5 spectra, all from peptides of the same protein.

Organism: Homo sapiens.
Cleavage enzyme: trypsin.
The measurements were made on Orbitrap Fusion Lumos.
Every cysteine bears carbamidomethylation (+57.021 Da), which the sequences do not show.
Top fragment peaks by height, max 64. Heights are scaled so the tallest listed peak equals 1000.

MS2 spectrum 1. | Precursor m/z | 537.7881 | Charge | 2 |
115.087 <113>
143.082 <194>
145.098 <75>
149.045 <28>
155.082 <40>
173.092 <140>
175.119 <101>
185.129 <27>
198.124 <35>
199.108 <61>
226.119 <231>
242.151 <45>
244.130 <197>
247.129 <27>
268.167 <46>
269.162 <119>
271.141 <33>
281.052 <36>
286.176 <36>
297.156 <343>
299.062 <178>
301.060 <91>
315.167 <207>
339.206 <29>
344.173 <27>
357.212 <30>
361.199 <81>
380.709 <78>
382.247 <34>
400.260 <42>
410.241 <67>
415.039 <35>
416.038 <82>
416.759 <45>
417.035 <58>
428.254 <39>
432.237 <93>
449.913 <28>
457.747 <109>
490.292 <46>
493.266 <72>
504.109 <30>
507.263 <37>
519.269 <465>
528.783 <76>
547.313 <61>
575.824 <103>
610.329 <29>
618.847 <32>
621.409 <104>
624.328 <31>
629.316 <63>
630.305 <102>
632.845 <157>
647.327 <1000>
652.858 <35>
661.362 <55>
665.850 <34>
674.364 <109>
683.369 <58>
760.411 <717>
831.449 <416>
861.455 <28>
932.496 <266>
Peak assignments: 175.119 y1 +R | 361.199 y2 +W | 432.237 y3 +A | 519.269 y4 +S | 647.327 y5 +Q | 760.411 y6 +I | 380.709 y6++ | 831.449 y7 +A | 932.496 y8 +T | 143.082 b2 +AA | 244.130 b3 +T | 315.167 b4 +A | 428.254 b5 +I | 344.173 y2-NH3 | 629.316 y5-H2O | 630.305 y5-NH3 | 457.747 y8-H2O++ | 493.266 y9-H2O++ | 226.119 b3-H2O | 297.156 b4-H2O | 410.241 b5-H2O | 115.087 a2 | 528.783 parent-H2O++ | 145.098 int AT-CO | 155.082 int AT-H2O | 173.092 int AT | 185.129 int AI | 242.151 int IQ | 268.167 int TAI-H2O | 286.176 int TAI | 357.212 int ATAI
First choice: AATAIQSAWR
Confidence: 99%

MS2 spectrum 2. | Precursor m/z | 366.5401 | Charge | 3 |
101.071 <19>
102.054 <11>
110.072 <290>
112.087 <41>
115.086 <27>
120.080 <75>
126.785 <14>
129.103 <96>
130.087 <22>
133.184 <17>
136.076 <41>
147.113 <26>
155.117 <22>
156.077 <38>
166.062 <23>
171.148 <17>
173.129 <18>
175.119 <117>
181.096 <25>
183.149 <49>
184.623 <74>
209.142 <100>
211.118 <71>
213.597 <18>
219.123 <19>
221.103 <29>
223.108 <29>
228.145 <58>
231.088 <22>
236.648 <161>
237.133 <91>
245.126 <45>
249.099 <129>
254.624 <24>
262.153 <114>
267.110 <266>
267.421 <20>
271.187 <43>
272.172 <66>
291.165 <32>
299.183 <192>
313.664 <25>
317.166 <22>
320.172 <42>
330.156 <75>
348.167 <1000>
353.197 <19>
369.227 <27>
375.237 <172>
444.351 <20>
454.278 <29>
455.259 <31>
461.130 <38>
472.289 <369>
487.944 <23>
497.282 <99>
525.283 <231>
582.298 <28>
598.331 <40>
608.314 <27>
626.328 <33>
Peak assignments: 175.119 y1 +R | 262.153 y2 +S | 375.237 y3 +L | 472.289 y4 +P | 236.648 y4++ | 228.145 b2 +AR | 299.183 b3 +A | 525.283 b5 +PE | 626.328 b6 +T | 313.664 b6++ | 245.126 y2-NH3 | 454.278 y4-H2O | 455.259 y4-NH3 | 211.118 b2-NH3 | 608.314 b6-H2O | 271.187 a3 | 497.282 a5 | 598.331 a6 | 102.054 imm. E | 112.087 imm. R-NH3
First choice: ARAPETPLSR
Confidence: 99%

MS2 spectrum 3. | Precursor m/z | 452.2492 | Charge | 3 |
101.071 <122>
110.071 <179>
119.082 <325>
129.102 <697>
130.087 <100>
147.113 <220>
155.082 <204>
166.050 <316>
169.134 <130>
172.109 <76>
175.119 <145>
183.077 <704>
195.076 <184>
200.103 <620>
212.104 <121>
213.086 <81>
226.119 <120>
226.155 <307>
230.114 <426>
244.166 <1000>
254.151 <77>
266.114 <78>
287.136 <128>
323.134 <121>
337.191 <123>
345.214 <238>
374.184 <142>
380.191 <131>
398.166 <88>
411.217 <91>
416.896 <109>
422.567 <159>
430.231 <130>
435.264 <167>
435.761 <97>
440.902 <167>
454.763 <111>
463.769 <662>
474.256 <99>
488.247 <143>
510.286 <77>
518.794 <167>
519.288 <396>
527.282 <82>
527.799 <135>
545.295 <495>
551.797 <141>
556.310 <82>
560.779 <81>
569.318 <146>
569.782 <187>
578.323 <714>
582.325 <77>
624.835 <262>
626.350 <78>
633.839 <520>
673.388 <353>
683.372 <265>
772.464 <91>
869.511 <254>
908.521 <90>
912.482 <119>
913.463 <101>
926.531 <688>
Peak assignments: 147.113 y1 +K | 244.166 y2 +P | 345.214 y3 +T | 474.256 y4 +E | 545.295 y5 +A | 673.388 y6 +K | 772.464 y7 +V | 869.511 y8 +P | 926.531 y9 +G | 463.769 y9++ | 527.799 y10++ +Q | 578.323 y11++ +T | 200.103 b2 +AQ | 129.102 y1-H2O | 130.087 y1-NH3 | 226.155 y2-H2O | 527.282 y5-H2O | 908.521 y9-H2O | 454.763 y9-H2O++ | 518.794 y10-H2O++ | 519.288 y10-NH3++ | 569.318 y11-H2O++ | 633.839 y12-NH3++ | 183.077 b2-NH3 | 172.109 a2 | 155.082 int GP | 212.104 int QT-H2O | 230.114 int QT | 254.151 int GPV | 287.136 int TQG | 430.231 int KAET | 626.350 int PVKAET | 101.071 imm. Q
First choice: AQTQGPVKAETPK
Confidence: 99%

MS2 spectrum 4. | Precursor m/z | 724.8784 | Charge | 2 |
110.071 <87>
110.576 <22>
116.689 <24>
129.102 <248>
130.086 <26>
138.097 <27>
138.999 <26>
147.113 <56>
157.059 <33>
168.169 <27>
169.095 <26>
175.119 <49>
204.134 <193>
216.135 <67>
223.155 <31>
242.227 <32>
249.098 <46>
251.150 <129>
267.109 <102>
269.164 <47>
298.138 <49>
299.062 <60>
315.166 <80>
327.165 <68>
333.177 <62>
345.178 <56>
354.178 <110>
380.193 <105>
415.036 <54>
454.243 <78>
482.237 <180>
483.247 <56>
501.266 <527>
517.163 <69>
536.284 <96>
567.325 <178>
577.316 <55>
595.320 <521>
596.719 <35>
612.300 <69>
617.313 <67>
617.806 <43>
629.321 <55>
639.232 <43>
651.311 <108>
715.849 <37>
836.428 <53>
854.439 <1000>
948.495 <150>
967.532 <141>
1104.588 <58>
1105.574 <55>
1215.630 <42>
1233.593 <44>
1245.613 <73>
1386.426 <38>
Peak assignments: 147.113 y1 +K | 204.134 y2 +G | 333.177 y3 +E | 501.266 y5 +PA | 629.321 y6 +Q | 315.166 y6++ | 854.439 y8 +PQ | 967.532 y9 +L | 1104.588 y10 +H | 617.313 y11++ +E | 216.135 b2 +SK | 345.178 b3 +E | 482.237 b4 +H | 595.320 b5 +L | 948.495 b8 +PQQ | 1245.613 b11 +PAE | 129.102 y1-H2O | 130.086 y1-NH3 | 612.300 y6-NH3 | 836.428 y8-H2O | 327.165 b3-H2O | 577.316 b5-H2O | 454.243 a4 | 567.325 a5 | 223.155 int HL-CO | 249.098 int EH-H2O | 251.150 int HL | 267.109 int EH | 298.138 int PAE | 354.178 int PQQ | 380.193 int EHL | 651.311 int PQQPAE | 110.071 imm. H
First choice: SKEHLPQQPAEGK
Confidence: 99%

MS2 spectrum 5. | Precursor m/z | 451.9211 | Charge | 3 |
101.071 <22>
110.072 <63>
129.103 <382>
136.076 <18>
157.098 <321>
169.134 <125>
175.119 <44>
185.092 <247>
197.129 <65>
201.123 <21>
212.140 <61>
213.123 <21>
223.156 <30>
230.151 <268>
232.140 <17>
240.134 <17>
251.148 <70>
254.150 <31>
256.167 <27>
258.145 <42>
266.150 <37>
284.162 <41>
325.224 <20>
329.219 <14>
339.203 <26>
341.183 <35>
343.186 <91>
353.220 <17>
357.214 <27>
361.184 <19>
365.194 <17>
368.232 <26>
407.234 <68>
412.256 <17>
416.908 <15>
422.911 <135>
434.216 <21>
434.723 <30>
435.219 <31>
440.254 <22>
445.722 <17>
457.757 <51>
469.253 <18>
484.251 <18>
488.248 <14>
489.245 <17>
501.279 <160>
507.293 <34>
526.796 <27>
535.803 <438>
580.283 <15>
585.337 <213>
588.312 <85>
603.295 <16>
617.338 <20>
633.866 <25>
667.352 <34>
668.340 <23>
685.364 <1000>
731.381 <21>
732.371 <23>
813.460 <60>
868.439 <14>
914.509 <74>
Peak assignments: 175.119 y1 +R | 501.279 y4 +PQT | 588.312 y5 +S | 685.364 y6 +P | 343.186 y6++ | 813.460 y7 +K | 407.234 y7++ | 914.509 y8 +T | 457.757 y8++ | 507.293 y9++ +V | 535.803 y10++ +G | 585.337 y11++ +V | 633.866 y12++ +P | 422.911 y12+++ | 185.092 b2 +SP | 284.162 b3 +V | 341.183 b4 +G | 440.254 b5 +V | 484.251 y4-NH3 | 667.352 y6-H2O | 668.340 y6-NH3 | 526.796 y10-H2O++ | 266.150 b3-H2O | 157.098 a2 | 256.167 a3 | 412.256 a5 | 169.134 int PV-CO | 197.129 int PV | 201.123 int VT | 212.140 int TK-H2O | 230.151 int TK | 240.134 int GVT-H2O | 254.150 int PVG | 258.145 int GVT | 329.219 int VTK | 353.220 int PVGV | 357.214 int VGVT | 101.071 imm. Q
First choice: SPVGVTKPSPQTR
Confidence: 99%
Likely co-fragmented peptide: HLGGSQQLLHNKQEGR (4+), giving 232.140 y2 | 361.184 y3 | 365.194 b4 | 489.245 y4 | 580.283 b6 | 617.338 y5 | 731.381 y6 | 868.439 y7

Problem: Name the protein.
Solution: IQ domain-containing protein N (IQCN, Q9H0B3).

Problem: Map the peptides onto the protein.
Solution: SKEHLPQQPAEGK (61-73), ARAPETPLSR (291-300), AQTQGPVKAETPK (312-324), SPVGVTKPSPQTR (484-496), AATAIQSAWR (1116-1125).

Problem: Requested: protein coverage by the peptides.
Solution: Coverage by residue: 59 of 1180 (5%).